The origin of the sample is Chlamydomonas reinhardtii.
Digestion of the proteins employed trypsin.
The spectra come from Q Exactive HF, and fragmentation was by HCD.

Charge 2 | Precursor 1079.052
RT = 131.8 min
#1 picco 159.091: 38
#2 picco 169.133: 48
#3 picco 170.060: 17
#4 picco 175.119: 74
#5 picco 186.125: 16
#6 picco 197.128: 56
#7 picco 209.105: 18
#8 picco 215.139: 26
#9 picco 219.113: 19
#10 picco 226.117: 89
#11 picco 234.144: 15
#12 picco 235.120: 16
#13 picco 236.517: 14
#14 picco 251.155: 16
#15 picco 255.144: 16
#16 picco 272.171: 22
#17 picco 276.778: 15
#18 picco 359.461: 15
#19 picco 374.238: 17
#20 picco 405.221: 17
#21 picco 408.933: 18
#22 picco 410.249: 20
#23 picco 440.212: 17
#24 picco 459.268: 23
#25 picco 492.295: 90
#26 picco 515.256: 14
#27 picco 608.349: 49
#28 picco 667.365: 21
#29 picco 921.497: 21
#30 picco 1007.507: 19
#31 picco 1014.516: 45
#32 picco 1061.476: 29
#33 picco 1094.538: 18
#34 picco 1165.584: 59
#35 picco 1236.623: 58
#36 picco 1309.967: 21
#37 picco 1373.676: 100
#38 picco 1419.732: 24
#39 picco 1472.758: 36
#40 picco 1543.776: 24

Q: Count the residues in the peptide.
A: 21 residues long.

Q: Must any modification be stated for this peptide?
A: Nope.

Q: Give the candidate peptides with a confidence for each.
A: ELNTGVAVHAASGELTDAFVR
Confidence: 0.99

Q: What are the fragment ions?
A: 175.119 = y1, 209.105 = internal HA, 215.139 = a2, 219.113 = internal AF, 440.212 = b4-H2O, 492.295 = y4, 515.256 = b5, 921.497 = b9, 1007.507 = y9, 1014.516 = y20++, 1094.538 = y10, 1165.584 = y11, 1236.623 = y12, 1373.676 = y13, 1472.758 = y14, 1543.776 = y15

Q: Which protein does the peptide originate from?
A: E1 ubiquitin-activating enzyme (CHLRE_09g386400v5, A8J1C1), residues 123 to 143.